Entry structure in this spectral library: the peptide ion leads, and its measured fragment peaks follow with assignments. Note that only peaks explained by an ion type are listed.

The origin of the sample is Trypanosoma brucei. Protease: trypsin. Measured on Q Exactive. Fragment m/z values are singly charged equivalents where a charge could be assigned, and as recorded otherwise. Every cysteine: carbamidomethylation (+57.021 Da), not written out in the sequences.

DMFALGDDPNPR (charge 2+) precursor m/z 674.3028
104.053	1	immonium M
120.081	25	immonium F
175.119	3	y1+
191.118	5	int(FA-CO)
219.080	24	a2+
219.112	9	int(FA)
247.075	34	b2+
251.121	2	int(MF-CO)
255.145	5	y2-NH3+
272.172	6	y2+
279.116	2	int(MF)
376.133	2	b3-H2O+
394.143	34	b3+
465.181	14	b4+
483.268	100	y4+
598.295	13	y5+
713.320	6	y6+
770.344	55	y7+
883.427	34	y8+
954.464	23	y9+
1101.530	7	y10+
Confidence in the match: very strong

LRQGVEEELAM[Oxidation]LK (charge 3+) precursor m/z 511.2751
102.055	50	immonium E
129.103	98	y1-H2O+
130.087	23	y1-NH3+
147.113	37	y1+
407.232	18	y3+
455.274	32	b4+
478.270	55	y4+
526.348	100	a5+
554.342	45	b5+
591.356	29	y5+
656.397	22	y6-CH4SO+
683.385	38	b6+
720.402	16	y6+
812.429	21	b7+
941.469	24	b8+
Confidence in the match: very strong